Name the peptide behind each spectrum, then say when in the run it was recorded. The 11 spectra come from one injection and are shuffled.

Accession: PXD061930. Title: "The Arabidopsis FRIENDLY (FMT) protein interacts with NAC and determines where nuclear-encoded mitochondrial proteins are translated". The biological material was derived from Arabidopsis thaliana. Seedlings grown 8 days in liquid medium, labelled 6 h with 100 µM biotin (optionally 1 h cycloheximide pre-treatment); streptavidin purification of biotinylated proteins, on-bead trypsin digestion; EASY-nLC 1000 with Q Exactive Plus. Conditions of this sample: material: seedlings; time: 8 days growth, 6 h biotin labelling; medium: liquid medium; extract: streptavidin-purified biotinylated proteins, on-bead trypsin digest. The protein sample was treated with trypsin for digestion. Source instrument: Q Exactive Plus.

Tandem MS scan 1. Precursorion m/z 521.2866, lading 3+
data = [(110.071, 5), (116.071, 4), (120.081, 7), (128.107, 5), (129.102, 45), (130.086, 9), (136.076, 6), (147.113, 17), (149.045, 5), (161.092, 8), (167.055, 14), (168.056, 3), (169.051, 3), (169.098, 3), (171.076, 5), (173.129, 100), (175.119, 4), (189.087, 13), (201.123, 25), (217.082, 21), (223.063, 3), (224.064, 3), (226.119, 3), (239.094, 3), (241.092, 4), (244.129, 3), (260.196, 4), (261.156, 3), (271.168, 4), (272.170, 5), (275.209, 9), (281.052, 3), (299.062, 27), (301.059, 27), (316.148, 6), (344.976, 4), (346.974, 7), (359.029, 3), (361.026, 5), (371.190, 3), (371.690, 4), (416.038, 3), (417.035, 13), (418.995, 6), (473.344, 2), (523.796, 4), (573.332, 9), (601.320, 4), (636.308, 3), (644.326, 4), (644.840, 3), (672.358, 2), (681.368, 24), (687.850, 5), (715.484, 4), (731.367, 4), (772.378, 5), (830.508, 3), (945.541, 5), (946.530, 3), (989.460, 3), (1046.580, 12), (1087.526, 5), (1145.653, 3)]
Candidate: TVSEVTDDNKVVKK
Confidence in the match: 0.99
Peaks accounted for: 129.102: y1-H2O+, 130.086: y1-NH3+, 147.113: y1+, 173.129: a2+, 189.087: int(SE-CO), 201.123: b2+, 217.082: int(SE), 275.209: y2+, 316.148: int(VSE), 473.344: y4+, 523.796: y9++, 573.332: y10++, 644.326: b12++, 672.358: y12-H2O++, 681.368: y12++, 715.484: y6+, 830.508: y7+, 945.541: y8+, 1046.580: y9+, 1145.653: y10+
Eluted at 37.5 min

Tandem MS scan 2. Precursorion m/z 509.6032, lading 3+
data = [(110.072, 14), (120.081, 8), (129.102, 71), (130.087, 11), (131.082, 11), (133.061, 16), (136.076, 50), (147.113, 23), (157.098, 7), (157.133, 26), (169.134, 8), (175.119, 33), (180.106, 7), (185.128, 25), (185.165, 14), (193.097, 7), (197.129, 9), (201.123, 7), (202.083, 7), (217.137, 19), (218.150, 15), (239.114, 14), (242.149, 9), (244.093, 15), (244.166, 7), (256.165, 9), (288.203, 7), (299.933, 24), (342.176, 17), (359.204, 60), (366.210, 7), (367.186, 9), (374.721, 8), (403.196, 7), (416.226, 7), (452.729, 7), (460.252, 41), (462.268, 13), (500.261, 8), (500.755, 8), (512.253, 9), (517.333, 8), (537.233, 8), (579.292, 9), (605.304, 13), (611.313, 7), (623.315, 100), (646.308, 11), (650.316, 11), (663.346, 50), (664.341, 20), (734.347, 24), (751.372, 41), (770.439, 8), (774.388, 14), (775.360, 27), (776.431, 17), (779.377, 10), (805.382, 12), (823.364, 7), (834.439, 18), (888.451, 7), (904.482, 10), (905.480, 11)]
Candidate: LKGYSNIQYTPSR
Confidence in the match: 0.98
Peaks accounted for: 136.076: immonium Y, 175.119: y1+, 180.106: y3++, 202.083: int(SN), 242.149: int(IQ), 342.176: y3-NH3+, 359.204: y3+, 367.186: y6-H2O++, 460.252: y4+, 462.268: b4+, 605.304: y5-H2O+, 623.315: y5+, 663.346: b6+, 734.347: y6-NH3+, 751.372: y6+, 776.431: b7+, 904.482: b8+, 905.480: b8+ isotope
Eluted at 64.2 min

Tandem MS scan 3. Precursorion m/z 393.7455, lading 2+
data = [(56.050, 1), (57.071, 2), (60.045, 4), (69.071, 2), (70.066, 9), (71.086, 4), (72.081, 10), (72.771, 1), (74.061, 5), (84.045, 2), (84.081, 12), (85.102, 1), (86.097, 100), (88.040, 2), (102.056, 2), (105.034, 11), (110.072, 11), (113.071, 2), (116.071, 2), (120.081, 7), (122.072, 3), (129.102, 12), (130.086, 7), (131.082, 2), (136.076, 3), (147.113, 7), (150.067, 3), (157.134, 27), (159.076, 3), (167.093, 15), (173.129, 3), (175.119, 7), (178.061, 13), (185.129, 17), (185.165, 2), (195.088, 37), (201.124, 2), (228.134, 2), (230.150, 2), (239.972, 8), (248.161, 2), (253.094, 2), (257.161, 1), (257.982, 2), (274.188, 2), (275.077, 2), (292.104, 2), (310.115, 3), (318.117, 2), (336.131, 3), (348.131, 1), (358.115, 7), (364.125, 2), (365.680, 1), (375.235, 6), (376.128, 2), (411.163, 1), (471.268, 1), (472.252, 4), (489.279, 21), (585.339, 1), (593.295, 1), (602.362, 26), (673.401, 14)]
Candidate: LAINTVR
Confidence in the match: 0.99
Peaks accounted for: 72.081: immonium V, 74.061: immonium T, 86.097: immonium L/I, 157.134: a2+, 173.129: int(TV-CO), 175.119: y1+, 185.129: b2+, 201.124: int(TV), 228.134: int(IN), 257.161: y2-NH3+, 274.188: y2+, 375.235: y3+, 471.268: y4-H2O+, 472.252: y4-NH3+, 489.279: y4+, 585.339: y5-NH3+, 602.362: y5+, 673.401: y6+
Eluted at 50.5 min

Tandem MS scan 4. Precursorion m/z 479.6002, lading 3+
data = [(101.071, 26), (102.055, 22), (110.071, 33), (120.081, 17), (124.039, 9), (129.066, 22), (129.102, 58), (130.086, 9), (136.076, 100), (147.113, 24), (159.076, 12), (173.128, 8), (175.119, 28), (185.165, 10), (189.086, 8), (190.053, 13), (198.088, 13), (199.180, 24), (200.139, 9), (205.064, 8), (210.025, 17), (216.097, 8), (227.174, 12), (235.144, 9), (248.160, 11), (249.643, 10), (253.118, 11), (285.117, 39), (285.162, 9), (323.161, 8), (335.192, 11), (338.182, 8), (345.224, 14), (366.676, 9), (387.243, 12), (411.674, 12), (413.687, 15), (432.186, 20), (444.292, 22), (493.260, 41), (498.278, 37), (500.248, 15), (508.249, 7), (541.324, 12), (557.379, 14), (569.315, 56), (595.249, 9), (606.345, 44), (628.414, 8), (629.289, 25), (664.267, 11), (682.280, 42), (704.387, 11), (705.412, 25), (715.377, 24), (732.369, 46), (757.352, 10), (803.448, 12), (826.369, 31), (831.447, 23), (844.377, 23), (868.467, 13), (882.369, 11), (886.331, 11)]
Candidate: RVNQAYVIGTSTK
Confidence in the match: 0.99
Peaks accounted for: 101.071: immonium Q, 120.081: b2-NH3++, 129.102: y1-H2O+, 130.086: y1-NH3+, 136.076: immonium Y, 147.113: y1+, 248.160: y2+, 249.643: b4++, 285.162: b5++, 335.192: y3+, 493.260: y5+, 498.278: b4+, 541.324: a5+, 569.315: b5+, 606.345: y6+, 705.412: y7+, 803.448: a7+, 831.447: b7+
Looks chimeric with: NQHASDSAALVAVR (3+, m/z 480.25): 175.119: y1+, 345.224: y3+, 444.292: y4+, 557.379: y5+, 628.414: y6+, 882.369: b9+
Eluted at 55.2 min

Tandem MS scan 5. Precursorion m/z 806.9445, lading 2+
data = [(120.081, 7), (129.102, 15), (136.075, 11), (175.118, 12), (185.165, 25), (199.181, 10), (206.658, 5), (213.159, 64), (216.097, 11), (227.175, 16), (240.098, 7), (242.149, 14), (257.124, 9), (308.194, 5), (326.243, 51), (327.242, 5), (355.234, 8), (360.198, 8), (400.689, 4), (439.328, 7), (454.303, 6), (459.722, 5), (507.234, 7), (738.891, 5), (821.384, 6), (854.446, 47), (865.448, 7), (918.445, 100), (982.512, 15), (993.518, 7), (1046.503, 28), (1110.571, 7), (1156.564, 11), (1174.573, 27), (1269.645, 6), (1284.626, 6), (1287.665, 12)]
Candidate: VILLQQPSNIM(+15.99)GQR
Confidence in the match: 0.99
Peaks accounted for: 175.118: y1+, 185.165: a2+, 199.181: int(IL-CO), 213.159: b2+, 227.175: int(IL), 242.149: int(LQ), 257.124: int(QQ), 326.243: b3+, 355.234: int(LLQ), 360.198: y3+, 439.328: b4+, 459.722: y8++, 507.234: y4+, 821.384: y7+, 854.446: y8-CH4SO+, 918.445: y8+, 1046.503: y9+, 1156.564: y10-H2O+, 1174.573: y10+, 1269.645: y11-H2O+
Eluted at 85.5 min

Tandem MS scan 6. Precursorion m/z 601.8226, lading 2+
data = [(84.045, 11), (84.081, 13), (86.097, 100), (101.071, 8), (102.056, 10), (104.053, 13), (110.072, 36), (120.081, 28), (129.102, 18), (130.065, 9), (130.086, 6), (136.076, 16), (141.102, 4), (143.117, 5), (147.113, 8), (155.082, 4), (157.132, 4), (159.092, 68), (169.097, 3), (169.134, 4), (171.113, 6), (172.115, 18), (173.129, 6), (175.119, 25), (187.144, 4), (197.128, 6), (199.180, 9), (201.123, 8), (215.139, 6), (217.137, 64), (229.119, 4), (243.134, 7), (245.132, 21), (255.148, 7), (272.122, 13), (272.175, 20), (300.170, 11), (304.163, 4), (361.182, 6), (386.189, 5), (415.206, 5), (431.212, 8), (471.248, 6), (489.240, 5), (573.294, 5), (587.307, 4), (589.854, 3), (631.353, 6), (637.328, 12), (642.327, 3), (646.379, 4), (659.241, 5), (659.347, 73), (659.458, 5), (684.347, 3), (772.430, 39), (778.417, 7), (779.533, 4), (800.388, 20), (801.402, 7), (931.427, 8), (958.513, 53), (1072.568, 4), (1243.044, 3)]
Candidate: MIWLGLQGER
Confidence in the match: 0.99
Peaks accounted for: 84.045: immonium E-H2O, 86.097: immonium L/I, 101.071: immonium Q, 102.056: immonium E, 104.053: immonium M, 143.117: int(LG-CO), 159.092: immonium W, 171.113: int(LG), 175.119: y1+, 217.137: a2+, 245.132: b2+, 272.175: int(IW-CO), 300.170: int(IW), 304.163: y2+, 361.182: y3+, 431.212: b3+, 471.248: y8-NH3++, 489.240: y4+, 642.327: y6-NH3+, 659.347: y6+, 772.430: y7+, 958.513: y8+
Eluted at 113.0 min

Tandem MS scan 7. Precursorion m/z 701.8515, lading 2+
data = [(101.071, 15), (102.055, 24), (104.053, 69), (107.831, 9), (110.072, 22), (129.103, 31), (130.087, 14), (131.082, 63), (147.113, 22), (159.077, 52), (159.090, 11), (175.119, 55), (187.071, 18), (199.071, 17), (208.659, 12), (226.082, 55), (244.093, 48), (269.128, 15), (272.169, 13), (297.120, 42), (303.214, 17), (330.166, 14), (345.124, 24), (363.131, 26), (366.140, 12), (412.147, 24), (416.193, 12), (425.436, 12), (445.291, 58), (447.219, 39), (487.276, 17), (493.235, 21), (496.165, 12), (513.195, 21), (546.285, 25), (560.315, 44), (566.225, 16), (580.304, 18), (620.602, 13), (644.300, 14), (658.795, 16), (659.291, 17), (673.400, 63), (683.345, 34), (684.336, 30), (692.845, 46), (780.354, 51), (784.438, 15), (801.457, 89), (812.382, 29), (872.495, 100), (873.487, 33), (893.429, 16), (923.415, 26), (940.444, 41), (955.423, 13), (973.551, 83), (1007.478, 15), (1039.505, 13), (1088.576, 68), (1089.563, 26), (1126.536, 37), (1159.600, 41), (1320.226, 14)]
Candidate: ENADTAQLDAAKR
Confidence in the match: 0.99
Peaks accounted for: 101.071: immonium Q, 102.055: a1+, 159.077: int(AD-CO), 175.119: y1+, 187.071: int(AD), 226.082: b2-H2O+, 244.093: b2+, 297.120: b3-H2O+, 303.214: y2+, 412.147: b4-H2O+, 445.291: y4+, 487.276: y9++, 513.195: b5-H2O+, 560.315: y5+, 580.304: y11++, 673.400: y6+, 692.845: precursor-H2O++, 784.438: y7-NH3+, 801.457: y7+, 872.495: y8+, 973.551: y9+, 1088.576: y10+, 1159.600: y11+
Eluted at 39.2 min

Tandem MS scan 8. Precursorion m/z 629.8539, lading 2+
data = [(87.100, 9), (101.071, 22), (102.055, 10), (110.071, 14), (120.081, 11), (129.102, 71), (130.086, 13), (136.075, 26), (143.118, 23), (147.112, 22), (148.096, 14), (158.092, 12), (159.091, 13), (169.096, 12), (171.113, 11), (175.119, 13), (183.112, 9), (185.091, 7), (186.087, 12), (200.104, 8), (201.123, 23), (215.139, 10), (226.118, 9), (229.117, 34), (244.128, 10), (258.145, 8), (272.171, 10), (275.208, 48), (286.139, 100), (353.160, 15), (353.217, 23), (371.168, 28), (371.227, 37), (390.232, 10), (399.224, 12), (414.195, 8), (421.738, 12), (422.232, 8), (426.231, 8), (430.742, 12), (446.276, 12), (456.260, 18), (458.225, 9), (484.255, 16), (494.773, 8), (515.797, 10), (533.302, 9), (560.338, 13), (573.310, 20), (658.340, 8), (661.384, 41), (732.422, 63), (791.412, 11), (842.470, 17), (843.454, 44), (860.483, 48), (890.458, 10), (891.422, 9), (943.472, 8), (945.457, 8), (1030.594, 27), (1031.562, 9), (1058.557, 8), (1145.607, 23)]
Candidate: IDGIQATGLDKK
Confidence in the match: 0.99
Peaks accounted for: 101.071: immonium Q, 129.102: y1-H2O+, 130.086: y1-NH3+, 143.118: int(GI-CO), 147.112: y1+, 171.113: int(GI), 200.104: int(QA), 201.123: a2+, 229.117: b2+, 244.128: int(DK), 258.145: a3+, 275.208: y2+, 286.139: b3+, 371.227: a4+, 390.232: y3+, 399.224: b4+, 414.195: int(DGIQ), 421.738: y8-H2O++, 422.232: y8-NH3++, 430.742: y8++, 515.797: y10++, 560.338: y5+, 573.310: y11++, 661.384: y6+, 732.422: y7+, 842.470: y8-H2O+, 843.454: y8-NH3+, 860.483: y8+, 1030.594: y10+, 1145.607: y11+
Eluted at 59.2 min

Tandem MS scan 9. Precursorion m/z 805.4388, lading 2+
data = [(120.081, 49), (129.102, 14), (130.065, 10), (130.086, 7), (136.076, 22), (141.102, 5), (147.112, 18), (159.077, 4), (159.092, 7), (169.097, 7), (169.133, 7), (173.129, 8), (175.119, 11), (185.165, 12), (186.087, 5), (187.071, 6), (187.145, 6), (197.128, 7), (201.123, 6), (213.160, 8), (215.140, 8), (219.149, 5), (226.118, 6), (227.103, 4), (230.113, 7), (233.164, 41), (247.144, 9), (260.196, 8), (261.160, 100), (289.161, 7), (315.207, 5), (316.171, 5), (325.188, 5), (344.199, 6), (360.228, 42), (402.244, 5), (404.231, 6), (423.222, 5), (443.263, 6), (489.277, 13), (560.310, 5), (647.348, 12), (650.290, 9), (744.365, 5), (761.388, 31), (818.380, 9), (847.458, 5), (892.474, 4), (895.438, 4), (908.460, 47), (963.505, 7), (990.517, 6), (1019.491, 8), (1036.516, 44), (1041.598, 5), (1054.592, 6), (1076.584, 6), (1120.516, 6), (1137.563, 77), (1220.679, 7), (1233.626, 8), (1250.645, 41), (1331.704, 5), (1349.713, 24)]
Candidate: IFVLTQFNSASLNR
Confidence in the match: 0.99
Peaks accounted for: 120.081: immonium F, 159.077: int(SA), 173.129: int(SL-CO), 175.119: y1+, 185.165: int(VL-CO), 187.145: int(LT-CO), 197.128: int(LT-H2O), 201.123: int(SL), 213.160: int(VL), 215.140: int(LT), 219.149: int(FV-CO), 230.113: int(TQ), 233.164: a2+, 247.144: int(FV), 261.160: b2+, 289.161: y2+, 360.228: b3+, 402.244: y3+, 489.277: y4+, 560.310: y5+, 647.348: y6+, 744.365: y7-NH3+, 761.388: y7+, 908.460: y8+, 1019.491: y9-NH3+, 1036.516: y9+, 1137.563: y10+, 1233.626: y11-NH3+, 1250.645: y11+, 1331.704: y12-H2O+, 1349.713: y12+
Eluted at 121.2 min

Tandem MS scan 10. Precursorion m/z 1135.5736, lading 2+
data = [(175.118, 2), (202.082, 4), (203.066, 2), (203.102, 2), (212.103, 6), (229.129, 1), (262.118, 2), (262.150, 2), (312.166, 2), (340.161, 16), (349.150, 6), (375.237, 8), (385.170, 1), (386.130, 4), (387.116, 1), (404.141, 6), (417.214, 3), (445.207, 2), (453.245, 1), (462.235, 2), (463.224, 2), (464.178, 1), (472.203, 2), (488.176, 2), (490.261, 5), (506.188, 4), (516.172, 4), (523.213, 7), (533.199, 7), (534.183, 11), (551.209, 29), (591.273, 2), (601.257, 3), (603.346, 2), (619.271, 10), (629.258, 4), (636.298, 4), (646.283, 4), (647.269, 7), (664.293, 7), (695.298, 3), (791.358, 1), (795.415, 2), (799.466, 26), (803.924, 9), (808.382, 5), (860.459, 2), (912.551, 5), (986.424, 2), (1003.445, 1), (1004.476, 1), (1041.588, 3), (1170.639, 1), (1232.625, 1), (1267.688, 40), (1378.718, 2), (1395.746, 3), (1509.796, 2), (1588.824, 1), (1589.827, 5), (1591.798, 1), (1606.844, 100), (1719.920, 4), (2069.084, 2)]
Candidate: SDSNFIPNQPEEIPVIDLSR
Confidence in the match: 0.99
Peaks accounted for: 175.118: y1+, 202.082: int(SN), 203.066: b2+, 212.103: int(PN), 262.118: int(NF), 262.150: y2+, 340.161: int(PNQ), 349.150: int(SNF), 375.237: y3+, 386.130: b4-H2O+, 387.116: b4-NH3+, 404.141: b4+, 453.245: int(IPNQ), 462.235: int(SNFI), 464.178: int(DSNF), 490.261: y4+, 523.213: a5+, 533.199: b5-H2O+, 534.183: b5-NH3+, 551.209: b5+, 603.346: y5+, 636.298: a6+, 646.283: b6-H2O+, 647.269: b6-NH3+, 664.293: b6+, 695.298: int(PNQPEE), 795.415: y14-NH3++, 799.466: y7+, 803.924: y14++, 860.459: y15++, 912.551: y8+, 986.424: b9-NH3+, 1003.445: b9+, 1041.588: y9+, 1170.639: y10+, 1267.688: y11+, 1378.718: y12-NH3+, 1395.746: y12+, 1509.796: y13+, 1588.824: y14-H2O+, 1589.827: y14-NH3+, 1606.844: y14+, 1719.920: y15+
Eluted at 131.7 min

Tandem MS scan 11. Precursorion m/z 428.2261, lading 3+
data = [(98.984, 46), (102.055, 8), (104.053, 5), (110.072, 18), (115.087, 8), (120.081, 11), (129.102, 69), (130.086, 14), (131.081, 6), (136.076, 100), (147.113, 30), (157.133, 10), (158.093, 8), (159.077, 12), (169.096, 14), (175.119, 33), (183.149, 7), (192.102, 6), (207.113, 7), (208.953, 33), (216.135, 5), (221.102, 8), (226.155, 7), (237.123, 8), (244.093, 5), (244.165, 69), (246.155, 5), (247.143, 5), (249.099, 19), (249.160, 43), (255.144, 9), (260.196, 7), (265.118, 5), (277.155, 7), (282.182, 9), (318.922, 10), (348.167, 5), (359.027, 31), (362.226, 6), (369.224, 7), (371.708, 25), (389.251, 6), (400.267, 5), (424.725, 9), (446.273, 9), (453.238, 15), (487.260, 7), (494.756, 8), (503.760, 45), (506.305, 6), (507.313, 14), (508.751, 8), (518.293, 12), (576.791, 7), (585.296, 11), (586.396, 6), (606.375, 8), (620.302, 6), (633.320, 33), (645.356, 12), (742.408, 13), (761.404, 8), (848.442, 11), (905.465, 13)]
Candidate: LYTGSKDETLR
Confidence in the match: 0.99
Peaks accounted for: 102.055: immonium E, 136.076: immonium Y, 158.093: y1-NH3+, 175.119: y1+, 249.160: a2+, 277.155: b2+, 389.251: y3+, 424.725: y7++, 453.238: y8++, 494.756: y9-H2O++, 503.760: y9++, 518.293: y4+, 585.296: y10++, 633.320: y5+, 848.442: y7+, 905.465: y8+
Eluted at 46.2 min